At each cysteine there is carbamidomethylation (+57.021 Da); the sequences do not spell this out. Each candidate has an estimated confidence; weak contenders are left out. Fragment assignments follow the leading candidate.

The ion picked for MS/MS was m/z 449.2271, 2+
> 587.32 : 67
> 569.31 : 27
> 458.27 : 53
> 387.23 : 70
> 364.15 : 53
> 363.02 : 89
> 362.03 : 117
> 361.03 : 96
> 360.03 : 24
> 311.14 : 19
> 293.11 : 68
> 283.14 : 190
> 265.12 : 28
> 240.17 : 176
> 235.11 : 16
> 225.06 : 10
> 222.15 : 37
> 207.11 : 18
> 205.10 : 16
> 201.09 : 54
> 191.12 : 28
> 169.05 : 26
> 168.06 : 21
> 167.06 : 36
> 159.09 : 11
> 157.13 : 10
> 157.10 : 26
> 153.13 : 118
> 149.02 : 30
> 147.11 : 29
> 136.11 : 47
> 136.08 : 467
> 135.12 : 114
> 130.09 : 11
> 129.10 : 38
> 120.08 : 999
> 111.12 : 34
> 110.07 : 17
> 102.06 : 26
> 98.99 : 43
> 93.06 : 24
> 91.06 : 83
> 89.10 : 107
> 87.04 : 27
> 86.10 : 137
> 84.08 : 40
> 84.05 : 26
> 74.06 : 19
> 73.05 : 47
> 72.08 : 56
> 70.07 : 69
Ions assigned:
ion	m/z
y1+ +K[Label:13C(6)]	153.13
y2+ +S	240.17
y3+ +F	387.23
y4+ +A	458.27
y5+ +E	587.32
b2+ +FY	311.14
y1-H2O+	135.12
y1-NH3+	136.11
y2-H2O+	222.15
y5-H2O+	569.31
a2+	283.14
internal EA	201.09
internal FS-CO	207.11
internal FS	235.11
internal YE-CO	265.12
internal YE	293.11
internal YEA	364.15
Imm-E-H2O	84.05
Imm-E	102.06
Imm-F	120.08
Imm-Y	136.08
Possible identities:
#1 FYEAFSK[Label:13C(6)]	99%
Modifications: a heavy SILAC label on K7
Elemental formula: C38[13C]6H58N8O12
Explained intensity: 67%
Bond coverage: 5 of 6
Measured neutral mass: 896.440 Da
Order not shown by the fragments: F1-Y2

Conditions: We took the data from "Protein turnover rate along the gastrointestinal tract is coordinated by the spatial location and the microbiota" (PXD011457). Derived from Mus musculus. The digestion used trypsin. For these spectra the fragmentation method was HCD.